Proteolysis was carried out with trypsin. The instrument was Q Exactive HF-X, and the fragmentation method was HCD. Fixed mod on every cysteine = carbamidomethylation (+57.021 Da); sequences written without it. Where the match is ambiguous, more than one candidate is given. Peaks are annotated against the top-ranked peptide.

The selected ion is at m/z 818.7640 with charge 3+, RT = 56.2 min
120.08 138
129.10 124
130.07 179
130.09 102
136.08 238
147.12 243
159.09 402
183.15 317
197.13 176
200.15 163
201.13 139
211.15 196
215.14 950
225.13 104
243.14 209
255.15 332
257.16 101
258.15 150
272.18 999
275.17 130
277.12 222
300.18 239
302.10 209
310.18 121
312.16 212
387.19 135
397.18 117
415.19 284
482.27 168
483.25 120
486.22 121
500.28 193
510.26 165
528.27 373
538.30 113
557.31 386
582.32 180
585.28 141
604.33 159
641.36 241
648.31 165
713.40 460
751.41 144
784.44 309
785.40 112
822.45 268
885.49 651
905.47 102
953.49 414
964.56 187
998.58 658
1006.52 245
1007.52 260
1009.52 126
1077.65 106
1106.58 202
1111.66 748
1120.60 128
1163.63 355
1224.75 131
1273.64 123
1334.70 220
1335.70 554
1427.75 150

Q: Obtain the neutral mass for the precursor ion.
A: In daltons, 2453.270, from (m/z − 1.00728) × 3.

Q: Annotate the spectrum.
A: y1 147.12, y2 310.18, y4 538.30, y6 751.41, y7 822.45, y8 953.49, y10 1163.63, y10++ 582.32, y12 1427.75, y17++ 1006.52, y19++ 1106.58, b2 243.14, b5 500.28, y1-H2O 129.10, y1-NH3 130.09, b2-H2O 225.13, b3-H2O 312.16, b5-H2O 482.27, b9-H2O 1009.52, b11-H2O 1273.64, a2 215.14, int. SLG 258.15, int. GYQH 486.22, immonium Y 136.08

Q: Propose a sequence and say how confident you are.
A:
* EISLGYQHVYTPIMANVDLYK, 0.99

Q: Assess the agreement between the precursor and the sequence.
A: From the calculated m/z, 818.7506, an error of +16.3 ppm follows.

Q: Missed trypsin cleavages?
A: Missed sites: 0.